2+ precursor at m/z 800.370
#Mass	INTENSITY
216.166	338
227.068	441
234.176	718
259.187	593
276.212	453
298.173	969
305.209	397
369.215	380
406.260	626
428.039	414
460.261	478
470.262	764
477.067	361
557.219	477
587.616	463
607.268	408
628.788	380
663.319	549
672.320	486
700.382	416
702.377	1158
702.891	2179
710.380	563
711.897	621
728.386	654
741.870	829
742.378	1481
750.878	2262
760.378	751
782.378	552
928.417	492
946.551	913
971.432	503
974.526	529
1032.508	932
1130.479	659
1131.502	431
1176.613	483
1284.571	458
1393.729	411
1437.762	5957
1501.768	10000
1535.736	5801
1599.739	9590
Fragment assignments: 234.18 y_2-CH4SO | 259.19 b_2-NH3 | 276.21 b_2 | 298.17 y_2 | 369.22 y_3 | 406.26 y_4-CH4SO | 460.26 b_4-H3PO4 | 470.26 y_4 | 607.27 b_11-H2O 2+ | 672.32 y_6 | 928.42 b_8 | 1032.51 b_10-H3PO4 | 1130.48 b_10 | 1284.57 b_12-H2O | 1599.74 p
Plausible peptides:
  LR[+6.0201]S[+79.9663]DAGLESDTAM[+15.9949]K[+4.0251] 0.90
Modified residues: a heavy SILAC label on R2, phosphorylation on S3, oxidation on M13 and a SILAC label on K14 | Explained intensity: 31% | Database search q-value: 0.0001 | From protein: Nucleolar RNA helicase 2 (DDX21, Q9NR30) | Residues: 5-18 | Taxon: Homo sapiens | Order not shown by the fragments: L1-R2, S3-E8, S9-D10, M13-K14

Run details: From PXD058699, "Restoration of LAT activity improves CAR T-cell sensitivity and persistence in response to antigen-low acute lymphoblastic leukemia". The sample analysed here came from Homo sapiens. Enzymatic digestion was performed using trypsin. Data acquired on Q Exactive HF-X. The software merged each recognised isotope cluster into one peak at charge 1.